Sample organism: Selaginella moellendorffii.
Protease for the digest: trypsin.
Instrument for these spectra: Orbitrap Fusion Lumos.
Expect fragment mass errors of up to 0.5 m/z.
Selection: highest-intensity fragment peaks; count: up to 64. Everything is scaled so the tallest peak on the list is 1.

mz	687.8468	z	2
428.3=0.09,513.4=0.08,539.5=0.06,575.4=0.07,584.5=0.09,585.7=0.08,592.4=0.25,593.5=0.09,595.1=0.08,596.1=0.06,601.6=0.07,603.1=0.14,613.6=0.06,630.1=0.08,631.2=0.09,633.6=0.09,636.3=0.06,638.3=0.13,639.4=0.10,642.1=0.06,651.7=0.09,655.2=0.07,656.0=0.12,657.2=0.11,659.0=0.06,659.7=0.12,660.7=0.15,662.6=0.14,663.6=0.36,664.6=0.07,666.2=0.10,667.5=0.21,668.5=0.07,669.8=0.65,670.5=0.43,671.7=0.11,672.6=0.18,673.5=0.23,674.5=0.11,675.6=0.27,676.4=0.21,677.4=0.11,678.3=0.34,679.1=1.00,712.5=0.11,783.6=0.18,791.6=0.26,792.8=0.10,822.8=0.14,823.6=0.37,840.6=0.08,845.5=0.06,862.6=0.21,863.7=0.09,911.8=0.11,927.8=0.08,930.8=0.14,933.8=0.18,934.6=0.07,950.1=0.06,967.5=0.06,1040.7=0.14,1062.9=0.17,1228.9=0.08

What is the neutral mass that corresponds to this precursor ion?
(m/z − 1.00728) × 2 = 1373.679 Da.

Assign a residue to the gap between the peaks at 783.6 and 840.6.
For a gap of 57.0, the match is glycine (G), with residue mass 57.0.

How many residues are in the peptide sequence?
Length: 15 residues.

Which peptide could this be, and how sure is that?
VAAAEAAQAGAESTK
Assignment confidence: 0.99

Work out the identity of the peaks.
* 679.1 = parent-H2O^2
* 823.6 = b_10-NH3
* 663.6 = y_7
* 791.6 = y_8
* 592.4 = y_6
* 862.6 = y_9
* 783.6 = b_9
* 603.1 = y_13^2
* 1040.7 = b_12
* 712.5 = b_8
* 792.8 = y_8 13C
* 584.5 = b_7
* 863.7 = y_9 13C
* 593.5 = y_6 13C
* 840.6 = b_10
* 513.4 = b_6
* 1228.9 = b_14
* 575.4 = y_6-NH3
* 664.6 = y_7 13C
* 845.5 = y_9-NH3

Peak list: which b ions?
b6, b7, b8, b9, b10, b12 and b14.

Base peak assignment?
Peak m/z 679.1 -> parent-H2O^2: the whole peptide after loss of water.

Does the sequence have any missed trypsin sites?
Zero missed sites.

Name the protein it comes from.
3,4-dihydroxy-2-butanone kinase (SELMODRAFT_158935, D8SWF9), residues 530 to 544 (shared; other genes: 1).